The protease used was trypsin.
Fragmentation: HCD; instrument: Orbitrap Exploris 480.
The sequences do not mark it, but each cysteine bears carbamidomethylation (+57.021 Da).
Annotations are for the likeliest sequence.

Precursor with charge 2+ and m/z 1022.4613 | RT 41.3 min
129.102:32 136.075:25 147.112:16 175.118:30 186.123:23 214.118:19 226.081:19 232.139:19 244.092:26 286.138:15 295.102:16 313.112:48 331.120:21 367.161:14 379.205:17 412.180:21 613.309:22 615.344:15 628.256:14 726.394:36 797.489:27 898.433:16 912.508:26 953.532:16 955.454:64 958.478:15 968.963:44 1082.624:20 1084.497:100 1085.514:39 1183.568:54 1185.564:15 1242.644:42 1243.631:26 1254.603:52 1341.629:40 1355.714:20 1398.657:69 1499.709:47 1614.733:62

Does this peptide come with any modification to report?
Negative.

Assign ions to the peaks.
175.12 -> y_1 | 232.14 -> y_2 | 379.21 -> y_3 | 613.31 -> y_5 | 726.39 -> y_6 | 898.43 -> y_8 | 955.45 -> y_9 | 1084.50 -> y_10 | 1183.57 -> y_11 | 1254.60 -> y_12 | 1341.63 -> y_13 | 1398.66 -> y_14 | 1499.71 -> y_15 | 1614.73 -> y_16 | 244.09 -> b_2 | 331.12 -> b_3 | 226.08 -> b_2-H2O | 313.11 -> b_3-H2O | 412.18 -> b_4-H2O | 628.26 -> b_6-H2O | 286.14 -> VEG internal

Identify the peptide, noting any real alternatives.
ENSVDTGSAVEGGDLSFFGR, 99%

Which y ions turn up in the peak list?
y1, y2, y3, y5, y6, y8, y9, y10, y11, y12, y13, y14, y15 and y16.

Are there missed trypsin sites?
No, none.

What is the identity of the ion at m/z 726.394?
The m/z 726.394 peak is y_6, meaning the last 6 residues (LSFFGR), charge 1+.

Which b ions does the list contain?
b2 and b3.